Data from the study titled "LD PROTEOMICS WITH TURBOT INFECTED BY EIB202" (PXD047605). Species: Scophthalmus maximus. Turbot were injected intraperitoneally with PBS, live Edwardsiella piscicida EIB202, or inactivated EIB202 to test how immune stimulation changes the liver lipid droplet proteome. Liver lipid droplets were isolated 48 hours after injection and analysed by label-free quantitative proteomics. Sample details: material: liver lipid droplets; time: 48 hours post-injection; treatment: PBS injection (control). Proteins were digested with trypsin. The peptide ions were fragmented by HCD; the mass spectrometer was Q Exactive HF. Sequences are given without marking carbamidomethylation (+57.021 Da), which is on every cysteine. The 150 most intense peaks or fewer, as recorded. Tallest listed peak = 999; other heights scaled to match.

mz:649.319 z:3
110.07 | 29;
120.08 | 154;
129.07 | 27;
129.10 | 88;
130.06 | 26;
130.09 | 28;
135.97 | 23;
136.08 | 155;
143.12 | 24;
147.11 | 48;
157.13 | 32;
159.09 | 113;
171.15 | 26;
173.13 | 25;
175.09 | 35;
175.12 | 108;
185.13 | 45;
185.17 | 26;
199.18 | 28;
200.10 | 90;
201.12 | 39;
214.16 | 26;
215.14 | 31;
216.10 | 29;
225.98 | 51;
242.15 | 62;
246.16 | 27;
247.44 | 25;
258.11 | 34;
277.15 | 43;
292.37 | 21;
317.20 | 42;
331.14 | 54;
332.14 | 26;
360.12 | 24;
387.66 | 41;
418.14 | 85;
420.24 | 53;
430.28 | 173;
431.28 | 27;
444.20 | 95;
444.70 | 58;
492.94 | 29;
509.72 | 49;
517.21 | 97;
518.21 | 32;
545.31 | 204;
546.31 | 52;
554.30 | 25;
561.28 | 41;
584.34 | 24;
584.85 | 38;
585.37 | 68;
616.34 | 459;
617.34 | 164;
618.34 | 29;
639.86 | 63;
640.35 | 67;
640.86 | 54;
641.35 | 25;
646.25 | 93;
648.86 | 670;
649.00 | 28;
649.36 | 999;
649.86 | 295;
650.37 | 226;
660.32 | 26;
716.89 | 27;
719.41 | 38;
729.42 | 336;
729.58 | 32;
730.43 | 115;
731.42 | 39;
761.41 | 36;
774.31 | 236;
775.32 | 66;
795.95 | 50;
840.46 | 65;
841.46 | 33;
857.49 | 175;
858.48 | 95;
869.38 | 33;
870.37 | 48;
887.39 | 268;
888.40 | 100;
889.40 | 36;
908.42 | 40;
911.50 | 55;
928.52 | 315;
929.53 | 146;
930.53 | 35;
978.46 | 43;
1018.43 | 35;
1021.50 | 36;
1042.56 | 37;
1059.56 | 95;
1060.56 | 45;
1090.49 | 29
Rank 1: CEQVEQLMAQLADLAAR
Confidence: 0.99
Modifications: only the fixed ones; Molecular formula: C80H136N24O28S2; Monoisotopic mass: 1944.9397 Da; Intensity explained: 49%; Cleavages seen: 14 of 16; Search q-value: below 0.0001; Observed mass: 1944.935 Da; Order not fixed by the main ion series: C1-Q3
Peak assignments:
157.13,int LA-CO
175.12,y1
185.13,int LA
200.10,int AQ
214.16,int QL-CO
242.15,int QL
246.16,y2
258.11,int EQ
317.20,y3
331.14,int MAQ
332.14,int MAQ+i
418.14,b3
420.24,y8-H2O²⁺
430.28,y4
431.28,y4+i
517.21,b4
518.21,b4+i
545.31,y5
546.31,y5+i
616.34,y6
617.34,y6+i
618.34,y6+2i
646.25,b5
729.42,y7
730.43,y7+i
774.31,b6
775.32,b6+i
840.46,y8-NH3
841.46,y8-NH3+i
857.49,y8
858.48,y8+i
869.38,b7-H2O
870.37,b7-NH3
887.39,b7
888.40,b7+i
889.40,b7+2i
911.50,y9-NH3
928.52,y9
929.53,y9+i
930.53,y9+2i
1018.43,b8
1059.56,y10
1060.56,y10+i